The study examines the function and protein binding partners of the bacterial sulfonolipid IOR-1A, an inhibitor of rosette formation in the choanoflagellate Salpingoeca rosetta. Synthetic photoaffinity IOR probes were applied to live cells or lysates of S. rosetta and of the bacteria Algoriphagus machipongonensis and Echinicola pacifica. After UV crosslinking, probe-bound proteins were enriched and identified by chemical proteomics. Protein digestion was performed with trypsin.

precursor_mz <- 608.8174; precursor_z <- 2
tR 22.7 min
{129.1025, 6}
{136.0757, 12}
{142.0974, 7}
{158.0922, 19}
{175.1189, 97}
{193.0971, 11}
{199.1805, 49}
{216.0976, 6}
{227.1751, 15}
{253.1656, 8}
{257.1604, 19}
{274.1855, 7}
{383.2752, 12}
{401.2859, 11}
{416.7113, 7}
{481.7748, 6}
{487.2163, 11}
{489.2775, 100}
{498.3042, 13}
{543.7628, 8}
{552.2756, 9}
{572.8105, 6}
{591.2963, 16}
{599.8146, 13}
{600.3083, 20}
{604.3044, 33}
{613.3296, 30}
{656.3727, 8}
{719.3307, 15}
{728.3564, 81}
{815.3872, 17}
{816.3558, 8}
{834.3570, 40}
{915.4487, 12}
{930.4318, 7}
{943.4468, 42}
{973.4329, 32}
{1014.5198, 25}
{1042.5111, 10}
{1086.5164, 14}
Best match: LLRDDDSQVR
Estimated confidence: 99%
Runners-up: none
Molecular formula: C49H85N17O19
Error: -0.4 ppm
Share of listed intensity explained: 87%
Bonds covered: 9 of 9
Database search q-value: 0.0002
Protein's organism: Salpingoeca rosetta
Neutral mass: 1215.620 Da
Residues the ladder does not order: none
Assigned peaks:
- y_1, 175.1189
- y_2, 274.1855
- y_4, 489.2775
- y_5, 604.3044
- y_6, 719.3307
- y_7, 834.3570
- y_9^2, 552.2756
- b_2, 227.1751
- b_3, 383.2752
- b_4, 498.3042
- b_5, 613.3296
- b_6, 728.3564
- b_7, 815.3872
- b_8, 943.4468
- b_9, 1042.5111
- y_1-NH3, 158.0922
- y_2-NH3, 257.1604
- y_8-NH3, 973.4329
- y_8-NH3^2, 487.2163
- y_9-NH3, 1086.5164
- y_9-NH3^2, 543.7628
- a_2, 199.1805
- a_8, 915.4487
- a_9, 1014.5198
- precursor-H2O^2, 599.8146
- precursor-NH3^2, 600.3083
- internal SQ, 216.0976